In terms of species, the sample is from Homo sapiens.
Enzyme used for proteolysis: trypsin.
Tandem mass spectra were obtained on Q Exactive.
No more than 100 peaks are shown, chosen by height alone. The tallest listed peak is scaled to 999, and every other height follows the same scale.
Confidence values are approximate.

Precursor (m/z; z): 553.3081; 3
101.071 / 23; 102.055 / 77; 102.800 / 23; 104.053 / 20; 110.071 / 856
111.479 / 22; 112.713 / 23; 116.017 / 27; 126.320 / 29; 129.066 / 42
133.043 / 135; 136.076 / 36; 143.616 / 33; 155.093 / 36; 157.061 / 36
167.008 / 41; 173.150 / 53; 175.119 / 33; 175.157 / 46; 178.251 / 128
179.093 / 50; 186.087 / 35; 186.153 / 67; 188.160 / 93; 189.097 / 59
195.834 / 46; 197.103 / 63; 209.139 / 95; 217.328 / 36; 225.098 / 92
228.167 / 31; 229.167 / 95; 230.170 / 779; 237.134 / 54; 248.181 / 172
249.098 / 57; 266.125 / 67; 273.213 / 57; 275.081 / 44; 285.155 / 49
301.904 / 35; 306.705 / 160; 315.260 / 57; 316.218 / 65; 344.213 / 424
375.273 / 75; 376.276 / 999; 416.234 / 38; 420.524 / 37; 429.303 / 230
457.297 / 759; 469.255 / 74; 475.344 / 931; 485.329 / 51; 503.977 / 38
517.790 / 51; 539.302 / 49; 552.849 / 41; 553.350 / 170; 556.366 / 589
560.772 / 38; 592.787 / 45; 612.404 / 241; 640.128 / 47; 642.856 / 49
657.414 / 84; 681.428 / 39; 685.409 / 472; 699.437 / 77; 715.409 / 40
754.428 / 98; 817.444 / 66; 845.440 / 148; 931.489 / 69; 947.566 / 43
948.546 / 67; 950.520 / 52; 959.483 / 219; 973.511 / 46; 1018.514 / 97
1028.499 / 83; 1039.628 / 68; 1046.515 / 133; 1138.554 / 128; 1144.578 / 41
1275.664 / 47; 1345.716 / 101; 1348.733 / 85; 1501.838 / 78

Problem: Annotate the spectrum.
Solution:
y1+ 376.28
y2+ 475.34
y3+ 612.40
y3++ 306.71
y4+ 699.44
y6+ 973.51
b1+ 344.21
b2+ 457.30
b3+ 556.37
b4+ 685.41
b5+ 845.44
b6+ 959.48
b7+ 1046.52
y4-H2O+ 681.43
b7-H2O+ 1028.50
a1+ 316.22
a2+ 429.30
a4+ 657.41
a5+ 817.44
a6+ 931.49
a7+ 1018.51
SH-CO internal 197.10
HV-CO internal 209.14
SH internal 225.10
HV internal 237.13
C[Carbamidomethyl]N internal 275.08
immonium E 102.06
immonium H 110.07
immonium C(cam) 133.04
whole tag 230.17

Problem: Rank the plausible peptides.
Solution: [TMT6plex]-NIVEC[Carbamidomethyl]NSHVK[TMT6plex] - very strong

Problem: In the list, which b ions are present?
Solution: b1, b2, b3, b4, b5, b6 and b7.

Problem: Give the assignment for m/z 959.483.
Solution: The signal at m/z 959.483 corresponds to b6+, namely the first 6 residues (NIVECN), charge 1+.

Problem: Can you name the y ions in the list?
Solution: y1, y2, y3, y4 and y6.